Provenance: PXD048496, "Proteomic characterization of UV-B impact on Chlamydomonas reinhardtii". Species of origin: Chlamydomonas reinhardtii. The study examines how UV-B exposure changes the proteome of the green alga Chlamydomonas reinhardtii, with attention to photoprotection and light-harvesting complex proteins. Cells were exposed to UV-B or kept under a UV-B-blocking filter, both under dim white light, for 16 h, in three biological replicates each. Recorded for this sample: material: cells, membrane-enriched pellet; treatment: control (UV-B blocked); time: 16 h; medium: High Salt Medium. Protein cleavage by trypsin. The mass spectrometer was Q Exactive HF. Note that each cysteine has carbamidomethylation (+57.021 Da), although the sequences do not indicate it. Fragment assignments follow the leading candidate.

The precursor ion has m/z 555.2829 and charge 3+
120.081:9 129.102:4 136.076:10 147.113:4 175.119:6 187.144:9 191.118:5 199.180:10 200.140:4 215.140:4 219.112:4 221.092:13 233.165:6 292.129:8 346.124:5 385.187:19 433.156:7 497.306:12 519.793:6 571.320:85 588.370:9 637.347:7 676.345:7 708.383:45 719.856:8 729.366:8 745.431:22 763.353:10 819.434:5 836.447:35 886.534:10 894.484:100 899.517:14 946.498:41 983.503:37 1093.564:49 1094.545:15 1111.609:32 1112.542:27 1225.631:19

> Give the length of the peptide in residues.
14 residues.

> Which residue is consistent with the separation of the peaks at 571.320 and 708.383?
Observed 137.063, residue mass 137.059, matched to histidine (H).

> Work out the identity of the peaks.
[(120.08, "imm. F"), (136.08, "imm. Y"), (175.12, "y1+"), (191.12, "int. AF-CO"), (219.11, "int. AF"), (221.09, "b2+"), (292.13, "b3+"), (571.32, "y5+"), (708.38, "y6+"), (983.50, "y8+"), (1094.55, "y9-H2O+"), (1112.54, "y9+"), (1225.63, "y10+")]

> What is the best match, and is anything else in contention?
1. GYAFIEFQHPEVAR	0.90

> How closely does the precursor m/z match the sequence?
Calculation gives m/z 555.2791, hence an error of +6.9 ppm.

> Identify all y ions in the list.
y1, y5, y6, y8, y9 and y10.